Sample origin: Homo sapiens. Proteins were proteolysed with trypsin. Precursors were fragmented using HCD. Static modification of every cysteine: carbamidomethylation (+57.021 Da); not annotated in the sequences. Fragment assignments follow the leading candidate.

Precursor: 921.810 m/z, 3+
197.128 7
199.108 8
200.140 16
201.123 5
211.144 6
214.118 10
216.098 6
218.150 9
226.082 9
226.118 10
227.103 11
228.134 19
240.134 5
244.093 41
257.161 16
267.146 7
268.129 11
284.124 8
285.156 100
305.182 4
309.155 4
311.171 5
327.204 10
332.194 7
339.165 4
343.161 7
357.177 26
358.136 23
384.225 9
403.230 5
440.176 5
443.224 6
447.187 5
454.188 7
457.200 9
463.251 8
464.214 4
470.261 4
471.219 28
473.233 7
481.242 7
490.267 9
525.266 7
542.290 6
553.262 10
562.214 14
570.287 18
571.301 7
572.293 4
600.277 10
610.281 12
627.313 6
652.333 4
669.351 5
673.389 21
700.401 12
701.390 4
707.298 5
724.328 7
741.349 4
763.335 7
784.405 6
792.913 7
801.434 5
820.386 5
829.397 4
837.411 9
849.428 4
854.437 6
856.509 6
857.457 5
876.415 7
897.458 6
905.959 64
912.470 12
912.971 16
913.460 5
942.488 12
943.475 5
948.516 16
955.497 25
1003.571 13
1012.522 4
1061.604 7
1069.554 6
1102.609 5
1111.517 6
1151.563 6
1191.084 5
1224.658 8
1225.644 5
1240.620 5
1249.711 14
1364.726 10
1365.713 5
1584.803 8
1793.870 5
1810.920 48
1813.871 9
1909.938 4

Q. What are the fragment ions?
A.
- 218.150: y2
- 332.194: y3
- 403.230: y4
- 490.267: y5
- 700.401: y7
- 856.509: y8
- 1003.571: y9
- 1249.711: y11
- 1364.726: y12
- 1584.803: y14
- 792.913: y14++
- 1810.920: y16
- 905.959: y16++
- 955.497: y17++
- 285.156: b3
- 384.225: b4
- 627.313: b6
- 741.349: b7
- 854.437: b8
- 200.140: y2-H2O
- 201.123: y2-NH3
- 473.233: y5-NH3
- 784.405: y14-NH3++
- 1793.870: y16-NH3
- 897.458: y16-NH3++
- 267.146: b3-H2O
- 268.129: b3-NH3
- 481.242: b5-NH3
- 610.281: b6-NH3
- 724.328: b7-NH3
- 837.411: b8-NH3
- 257.161: a3
- 197.128: int(VP)
- 199.108: int(PE-CO)
- 211.144: int(PI)
- 214.118: int(VN)
- 216.098: int(NE-CO)
- 226.082: int(NE-H2O)
- 227.103: int(PE)
- 228.134: int(NI)
- 244.093: int(NE)
- 284.124: int(PEG)
- 327.204: int(IVN)
- 339.165: int(ENI-H2O)
- 343.161: int(VNE)
- 357.177: int(ENI)
- 358.136: int(NEN)
- 447.187: int(PEGY)
- 471.219: int(NENI)
- 562.214: int(PEGYD)

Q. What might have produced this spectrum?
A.
  NGIVNENIVPEGYDFVFRPISANAK, 0.99

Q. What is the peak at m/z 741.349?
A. At m/z 741.349: b7, corresponding to the first 7 residues (NGIVNEN), charge 1+.